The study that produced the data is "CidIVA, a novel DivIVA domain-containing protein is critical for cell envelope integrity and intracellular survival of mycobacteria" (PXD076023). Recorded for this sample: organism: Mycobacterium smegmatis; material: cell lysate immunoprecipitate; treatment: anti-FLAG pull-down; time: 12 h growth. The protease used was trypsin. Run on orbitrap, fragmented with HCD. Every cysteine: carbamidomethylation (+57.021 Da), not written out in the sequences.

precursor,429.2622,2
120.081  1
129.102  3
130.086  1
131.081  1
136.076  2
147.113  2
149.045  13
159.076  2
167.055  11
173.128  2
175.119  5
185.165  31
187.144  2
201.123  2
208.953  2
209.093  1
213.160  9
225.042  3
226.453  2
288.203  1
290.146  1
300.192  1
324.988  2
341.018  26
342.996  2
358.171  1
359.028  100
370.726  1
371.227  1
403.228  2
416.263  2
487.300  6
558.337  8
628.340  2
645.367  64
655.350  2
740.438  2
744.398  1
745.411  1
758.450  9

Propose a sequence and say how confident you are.
VLSAAQLR
Probability: 99%

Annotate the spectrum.
* 131.081 = int. SA-CO
* 159.076 = int. SA
* 173.128 = int. LS-CO
* 175.119 = y1
* 185.165 = a2
* 201.123 = int. LS
* 213.160 = b2
* 288.203 = y2
* 300.192 = b3
* 358.171 = int. SAAQ
* 370.726 = y7-H2O²⁺
* 371.227 = b4
* 416.263 = y3
* 487.300 = y4
* 558.337 = y5
* 628.340 = y6-NH3
* 645.367 = y6
* 740.438 = y7-H2O
* 758.450 = y7

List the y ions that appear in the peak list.
y1, y2, y3, y4, y5, y6 and y7.

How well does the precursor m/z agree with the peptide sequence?
Computed m/z 429.2638, giving -3.7 ppm error.